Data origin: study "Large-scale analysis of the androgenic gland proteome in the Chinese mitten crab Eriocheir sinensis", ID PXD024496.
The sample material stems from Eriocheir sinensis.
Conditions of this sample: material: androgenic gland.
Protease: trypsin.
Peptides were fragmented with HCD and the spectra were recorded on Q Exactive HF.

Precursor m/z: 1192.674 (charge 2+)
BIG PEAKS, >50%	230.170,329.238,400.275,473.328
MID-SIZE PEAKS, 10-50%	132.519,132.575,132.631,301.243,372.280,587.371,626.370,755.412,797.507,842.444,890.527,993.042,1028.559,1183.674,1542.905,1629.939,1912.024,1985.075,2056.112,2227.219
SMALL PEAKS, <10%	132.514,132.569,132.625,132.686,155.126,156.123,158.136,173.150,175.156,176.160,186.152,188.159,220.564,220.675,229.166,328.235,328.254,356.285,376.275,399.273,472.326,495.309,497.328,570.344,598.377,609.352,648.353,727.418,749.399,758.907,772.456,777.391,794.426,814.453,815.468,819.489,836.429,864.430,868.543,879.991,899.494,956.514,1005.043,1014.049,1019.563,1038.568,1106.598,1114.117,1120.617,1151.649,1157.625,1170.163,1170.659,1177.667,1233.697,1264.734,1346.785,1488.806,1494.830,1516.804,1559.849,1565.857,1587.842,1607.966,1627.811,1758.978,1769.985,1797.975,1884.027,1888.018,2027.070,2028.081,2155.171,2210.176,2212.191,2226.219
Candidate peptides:
* [TMT6plex]-VAPEESPVLLTEAPLNPK[TMT6plex] + a sodium ion in place of a proton (+21.982 Da) (site open)	0.90
From protein: Skeletal muscle actin 1 (ActSK1, A0A0B5J9E4)
Location: 97-114
Precursor neutral mass: 2383.333 Da
Fragment assignments:
y1 376.28
y2 473.33
y3 587.37
y5 797.51
y6 868.54
y7 1019.56
y8 1120.62
y9 1233.70
y10 1346.79
y12 1542.91
y13 1629.94
y13(2+) 815.47
y14 1758.98
y14(2+) 879.99
y15 1888.02
y16 1985.08
y16(2+) 993.04
y17 2056.11
y17(2+) 1028.56
b1 329.24
b2 400.28
b3 497.33
b4 626.37
b5 755.41
b6 842.44
b8 1038.57
b9 1151.65
b10 1264.73
b12 1516.80
b13 1587.84
b15 1797.98
b16 1912.02
y3-NH3 570.34
a1 301.24
a2 372.28
a4 598.38
a5 727.42
a6 814.45
a12 1488.81
a13 1559.85
a15 1769.99
a16 1884.03
prec-H2O(2+) 1183.67
cleaved tag 230.17